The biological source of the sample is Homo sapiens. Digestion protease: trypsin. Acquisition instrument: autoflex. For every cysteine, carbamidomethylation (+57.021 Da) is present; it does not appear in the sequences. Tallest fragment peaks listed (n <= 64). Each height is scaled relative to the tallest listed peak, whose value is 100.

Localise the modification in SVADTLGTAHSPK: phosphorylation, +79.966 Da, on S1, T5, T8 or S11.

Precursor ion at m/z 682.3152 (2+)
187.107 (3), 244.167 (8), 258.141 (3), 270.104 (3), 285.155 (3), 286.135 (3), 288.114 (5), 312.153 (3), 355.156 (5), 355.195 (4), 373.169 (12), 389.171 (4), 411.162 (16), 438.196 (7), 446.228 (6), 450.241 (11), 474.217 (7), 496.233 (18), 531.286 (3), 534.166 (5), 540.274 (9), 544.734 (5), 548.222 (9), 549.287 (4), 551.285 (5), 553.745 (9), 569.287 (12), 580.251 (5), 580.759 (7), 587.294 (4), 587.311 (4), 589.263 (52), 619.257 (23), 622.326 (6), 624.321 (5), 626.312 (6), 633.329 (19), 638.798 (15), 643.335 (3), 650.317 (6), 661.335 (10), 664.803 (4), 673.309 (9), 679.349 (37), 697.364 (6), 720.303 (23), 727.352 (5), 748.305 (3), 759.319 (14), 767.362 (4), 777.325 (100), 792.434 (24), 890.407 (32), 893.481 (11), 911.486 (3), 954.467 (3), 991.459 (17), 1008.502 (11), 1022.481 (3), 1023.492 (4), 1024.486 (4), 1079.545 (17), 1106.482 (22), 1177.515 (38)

Putting the modification on S11 matches y3 at 411.162, y4 at 548.222 and y5 at 619.257; putting it on T8 does not. Localization to S11 is in line with y6 at 720.303, y7 at 777.325 and y8 at 890.407; localization to T5 is not. The modification must be on S11, not on S1, to fit y11^2+ at 589.263, y7 at 777.325 and y11 at 1177.515. Site assignment: S11 (SVADTLGTAHS[Phospho]PK).

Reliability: 99%
Assignments: 187.11 -> b2, 244.17 -> y2, 258.14 -> b3, 355.16 -> b4-H2O, 373.17 -> b4, 389.17 -> y7^2+, 411.16 -> y3, 450.24 -> y4-H3PO4, 474.22 -> b5, 496.23 -> y9^2+, 540.27 -> y11-H3PO4^2+, 544.73 -> y10-H2O^2+, 548.22 -> y4, 553.75 -> y10^2+, 569.29 -> b6-H2O, 580.25 -> y11-H2O^2+, 587.29 -> b6, 589.26 -> y11^2+, 619.26 -> y5, 622.33 -> y6-H3PO4, 626.31 -> b7-H2O, 633.33 -> prec-H3PO4^2+, 638.80 -> y12^2+, 673.31 -> prec-H2O^2+, 679.35 -> y7-H3PO4, 720.30 -> y6, 727.35 -> b8-H2O, 759.32 -> y7-H2O, 777.33 -> y7, 792.43 -> y8-H3PO4, 890.41 -> y8, 893.48 -> y9-H3PO4, 991.46 -> y9, 1008.50 -> y10-H3PO4, 1022.48 -> b11-H3PO4, 1023.49 -> b11-H3PO4 iso1, 1024.49 -> b11-H3PO4 iso2, 1079.55 -> y11-H3PO4, 1106.48 -> y10, 1177.52 -> y11